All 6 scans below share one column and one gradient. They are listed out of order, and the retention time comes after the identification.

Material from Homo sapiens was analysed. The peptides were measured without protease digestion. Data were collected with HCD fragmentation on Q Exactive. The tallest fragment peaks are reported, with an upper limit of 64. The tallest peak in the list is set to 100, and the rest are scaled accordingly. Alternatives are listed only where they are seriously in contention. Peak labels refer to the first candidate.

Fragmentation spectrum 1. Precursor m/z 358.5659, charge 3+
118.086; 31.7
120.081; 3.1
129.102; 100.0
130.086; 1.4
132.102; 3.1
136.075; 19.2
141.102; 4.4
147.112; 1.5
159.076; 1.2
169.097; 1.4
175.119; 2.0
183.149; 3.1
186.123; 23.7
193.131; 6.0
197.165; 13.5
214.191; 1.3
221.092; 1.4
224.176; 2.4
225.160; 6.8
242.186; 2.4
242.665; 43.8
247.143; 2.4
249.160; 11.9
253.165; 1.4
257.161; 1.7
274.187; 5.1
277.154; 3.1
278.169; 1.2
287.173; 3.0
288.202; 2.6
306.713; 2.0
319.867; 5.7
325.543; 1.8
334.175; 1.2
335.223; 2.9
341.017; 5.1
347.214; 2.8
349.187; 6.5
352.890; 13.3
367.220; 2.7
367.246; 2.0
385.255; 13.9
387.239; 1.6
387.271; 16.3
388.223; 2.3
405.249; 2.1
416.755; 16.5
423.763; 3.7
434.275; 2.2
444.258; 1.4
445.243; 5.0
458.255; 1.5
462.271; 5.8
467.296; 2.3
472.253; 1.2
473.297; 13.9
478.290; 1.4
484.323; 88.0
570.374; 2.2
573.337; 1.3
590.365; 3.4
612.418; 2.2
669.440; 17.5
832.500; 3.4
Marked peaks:
  118.09 y1
  274.19 y2
  387.27 y3
  484.32 y4
  242.67 y4++
  612.42 y5
  306.71 y5++
  669.44 y6
  335.22 y6++
  832.50 y7
  416.76 y7++
  473.30 y8++
  242.19 b2
  405.25 b3
  462.27 b4
  590.37 b5
  257.16 y2-NH3
  467.30 y4-NH3
  224.18 b2-H2O
  225.16 b2-NH3
  387.24 b3-H2O
  388.22 b3-NH3
  444.26 b4-H2O
  445.24 b4-NH3
  573.34 b5-NH3
  287.17 b5-NH3++
  214.19 a2
  434.28 a4
  352.89 precursor-NH3+++
  186.12 internal GK
  221.09 internal YG
  249.16 internal LY-CO
  277.15 internal LY
  334.18 internal LYG
  349.19 internal YGK
  367.25 internal PIR
  136.08 immonium Y
Interpretation: KLYGKPIRV (confident, 99%)
RT (min): 18.7

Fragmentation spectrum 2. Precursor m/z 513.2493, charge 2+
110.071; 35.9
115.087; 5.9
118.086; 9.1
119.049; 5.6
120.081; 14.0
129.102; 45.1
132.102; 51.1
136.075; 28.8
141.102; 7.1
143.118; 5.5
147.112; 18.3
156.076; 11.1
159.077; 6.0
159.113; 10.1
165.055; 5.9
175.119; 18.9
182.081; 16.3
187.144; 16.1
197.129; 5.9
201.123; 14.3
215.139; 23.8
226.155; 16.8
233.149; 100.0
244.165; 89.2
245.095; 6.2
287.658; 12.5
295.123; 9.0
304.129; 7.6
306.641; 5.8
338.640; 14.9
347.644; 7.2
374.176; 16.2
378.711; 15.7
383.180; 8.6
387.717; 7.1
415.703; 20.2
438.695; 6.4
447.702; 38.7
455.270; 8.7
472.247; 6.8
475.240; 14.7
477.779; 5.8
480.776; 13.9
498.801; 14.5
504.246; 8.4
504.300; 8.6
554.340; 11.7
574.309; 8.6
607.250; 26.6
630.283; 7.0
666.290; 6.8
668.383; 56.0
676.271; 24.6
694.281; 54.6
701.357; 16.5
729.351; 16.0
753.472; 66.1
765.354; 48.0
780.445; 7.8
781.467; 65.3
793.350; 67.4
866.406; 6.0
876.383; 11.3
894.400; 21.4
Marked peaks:
  132.10 y1
  233.15 y2
  607.25 b5
  304.13 b5++
  694.28 b6
  347.64 b6++
  793.35 b7
  894.40 b8
  447.70 b8++
  215.14 y2-H2O
  295.12 b5-H2O++
  630.28 b6-CH4SO
  676.27 b6-H2O
  338.64 b6-H2O++
  729.35 b7-CH4SO
  876.38 b8-H2O
  438.70 b8-H2O++
  666.29 a6
  765.35 a7
  866.41 a8
  504.25 precursor-H2O++
Interpretation: DRTSM[Oxidation]SVTL (confident, 98%)
RT (min): 27.1

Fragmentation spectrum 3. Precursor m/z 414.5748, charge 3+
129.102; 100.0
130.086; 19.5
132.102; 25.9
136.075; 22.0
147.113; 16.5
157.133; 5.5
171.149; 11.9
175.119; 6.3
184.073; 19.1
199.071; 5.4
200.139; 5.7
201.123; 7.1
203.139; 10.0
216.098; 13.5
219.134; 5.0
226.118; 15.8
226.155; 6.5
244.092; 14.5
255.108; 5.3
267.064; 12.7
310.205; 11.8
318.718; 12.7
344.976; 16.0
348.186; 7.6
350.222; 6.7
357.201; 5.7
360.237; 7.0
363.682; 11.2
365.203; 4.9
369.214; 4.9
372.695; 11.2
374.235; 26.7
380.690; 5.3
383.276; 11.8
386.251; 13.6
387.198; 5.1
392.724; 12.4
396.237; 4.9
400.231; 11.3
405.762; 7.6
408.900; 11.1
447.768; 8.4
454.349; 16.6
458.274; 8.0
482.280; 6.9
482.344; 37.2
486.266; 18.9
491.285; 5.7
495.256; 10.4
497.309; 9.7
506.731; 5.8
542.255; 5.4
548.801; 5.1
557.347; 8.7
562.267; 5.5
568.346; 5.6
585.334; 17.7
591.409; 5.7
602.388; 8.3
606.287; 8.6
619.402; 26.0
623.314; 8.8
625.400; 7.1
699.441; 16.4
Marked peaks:
  147.11 y1
  348.19 y3
  495.26 y4
  623.31 y5
  380.69 y6++
  383.28 b3
  482.34 b4
  619.40 b5
  310.21 b5++
  374.24 b6++
  447.77 b7++
  491.29 b8++
  129.10 y1-H2O
  130.09 y1-NH3
  606.29 y5-NH3
  482.28 b8-H2O++
  454.35 a4
  591.41 a5
  408.90 precursor-NH3+++
Interpretation: RLLVHQFSNK (confident, 99%)
RT (min): 18.0

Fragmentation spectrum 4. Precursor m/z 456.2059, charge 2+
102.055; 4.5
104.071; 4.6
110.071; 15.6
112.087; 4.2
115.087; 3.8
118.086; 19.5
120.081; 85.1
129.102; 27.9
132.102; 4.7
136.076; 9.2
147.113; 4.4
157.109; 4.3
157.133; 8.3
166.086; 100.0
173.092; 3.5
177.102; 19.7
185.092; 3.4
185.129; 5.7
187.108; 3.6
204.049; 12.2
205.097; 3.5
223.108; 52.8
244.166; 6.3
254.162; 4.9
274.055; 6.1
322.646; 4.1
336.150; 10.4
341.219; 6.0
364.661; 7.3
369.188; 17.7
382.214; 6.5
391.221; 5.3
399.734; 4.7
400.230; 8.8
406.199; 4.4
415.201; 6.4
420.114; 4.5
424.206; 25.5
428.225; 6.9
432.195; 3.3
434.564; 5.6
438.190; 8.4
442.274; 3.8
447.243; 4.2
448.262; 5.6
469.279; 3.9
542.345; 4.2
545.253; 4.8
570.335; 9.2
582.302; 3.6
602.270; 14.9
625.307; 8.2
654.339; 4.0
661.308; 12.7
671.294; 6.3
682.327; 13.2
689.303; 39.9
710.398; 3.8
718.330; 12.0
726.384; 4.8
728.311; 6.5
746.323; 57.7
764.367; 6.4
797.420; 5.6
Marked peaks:
  166.09 y1
  223.11 y2
  764.37 y8
  545.25 b5
  602.27 b6
  689.30 b7
  746.32 b8
  205.10 y2-H2O
  625.31 b7-CH4SO
  671.29 b7-H2O
  336.15 b7-H2O++
  682.33 b8-CH4SO
  728.31 b8-H2O
  364.66 b8-H2O++
  661.31 a7
  718.33 a8
  424.21 precursor-CH4SO++
  254.16 internal PR
  112.09 immonium R-NH3
  120.08 immonium F
Interpretation: M[Oxidation]PRGSGSGF (confident, 99%)
RT (min): 3.7

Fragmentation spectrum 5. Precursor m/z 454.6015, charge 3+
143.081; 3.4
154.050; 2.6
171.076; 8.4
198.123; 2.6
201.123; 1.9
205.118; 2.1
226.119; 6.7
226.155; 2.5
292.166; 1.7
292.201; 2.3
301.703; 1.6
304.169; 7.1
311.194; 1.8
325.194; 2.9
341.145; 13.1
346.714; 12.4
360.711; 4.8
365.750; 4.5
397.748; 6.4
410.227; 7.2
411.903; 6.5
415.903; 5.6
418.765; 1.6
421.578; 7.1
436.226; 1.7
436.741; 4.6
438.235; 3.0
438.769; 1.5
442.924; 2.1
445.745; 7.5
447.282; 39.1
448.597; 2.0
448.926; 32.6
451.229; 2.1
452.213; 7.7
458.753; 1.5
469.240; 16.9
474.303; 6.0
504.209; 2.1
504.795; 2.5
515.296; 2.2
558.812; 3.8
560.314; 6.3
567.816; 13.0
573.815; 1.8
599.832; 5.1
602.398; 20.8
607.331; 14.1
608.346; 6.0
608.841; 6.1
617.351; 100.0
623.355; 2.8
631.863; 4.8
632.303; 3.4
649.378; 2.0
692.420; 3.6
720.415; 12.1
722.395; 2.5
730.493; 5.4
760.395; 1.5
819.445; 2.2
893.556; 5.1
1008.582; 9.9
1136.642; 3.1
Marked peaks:
  205.12 y2
  474.30 y4
  602.40 y5
  301.70 y5++
  730.49 y6
  365.75 y6++
  893.56 y7
  447.28 y7++
  1008.58 y8
  504.80 y8++
  1136.64 y9
  617.35 y10++
  411.90 y10+++
  226.16 b2
  469.24 b4
  632.30 b5
  760.40 b6
  438.77 y7-NH3++
  560.31 y9-NH3++
  608.35 y10-H2O++
  608.84 y10-NH3++
  451.23 b4-H2O
  452.21 b4-NH3
  226.12 b4-H2O++
  448.60 precursor-H2O+++
  448.93 precursor-NH3+++
  201.12 internal LS
  292.17 internal YK
  341.15 internal PQD
  504.21 internal PQDY
Interpretation: KPQDYKKRLSV (confident, 99%)
RT (min): 13.2

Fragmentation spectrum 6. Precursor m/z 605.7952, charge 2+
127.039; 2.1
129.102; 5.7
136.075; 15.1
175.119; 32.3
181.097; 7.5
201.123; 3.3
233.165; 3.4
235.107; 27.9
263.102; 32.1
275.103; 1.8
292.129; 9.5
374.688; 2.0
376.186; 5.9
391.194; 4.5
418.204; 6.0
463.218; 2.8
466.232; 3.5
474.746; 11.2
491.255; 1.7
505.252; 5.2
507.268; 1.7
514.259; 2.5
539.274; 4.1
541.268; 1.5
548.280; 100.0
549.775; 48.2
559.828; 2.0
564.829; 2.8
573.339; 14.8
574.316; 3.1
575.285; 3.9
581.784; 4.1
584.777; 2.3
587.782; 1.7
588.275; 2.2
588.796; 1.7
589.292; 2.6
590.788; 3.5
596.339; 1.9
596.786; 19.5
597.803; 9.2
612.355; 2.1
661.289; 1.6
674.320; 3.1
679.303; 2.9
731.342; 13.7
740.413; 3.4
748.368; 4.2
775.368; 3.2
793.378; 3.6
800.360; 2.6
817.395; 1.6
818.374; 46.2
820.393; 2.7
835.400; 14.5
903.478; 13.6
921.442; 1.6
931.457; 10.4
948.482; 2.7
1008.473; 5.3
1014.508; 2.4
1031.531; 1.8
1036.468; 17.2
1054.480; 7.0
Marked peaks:
  175.12 y1
  391.19 y3
  748.37 y7
  374.69 y7++
  835.40 y8
  418.20 y8++
  948.48 y9
  474.75 y9++
  548.28 y10++
  263.10 b2
  376.19 b3
  463.22 b4
  820.39 b8
  1036.47 b10
  674.32 y6-NH3
  731.34 y7-NH3
  817.40 y8-H2O
  818.37 y8-NH3
  931.46 y9-NH3
  466.23 y9-NH3++
  539.27 y10-H2O++
  235.11 a2
  1008.47 a10
  596.79 precursor-H2O++
  201.12 internal IS
Interpretation: DFISGGSRSER (confident, 99%)
RT (min): 15.8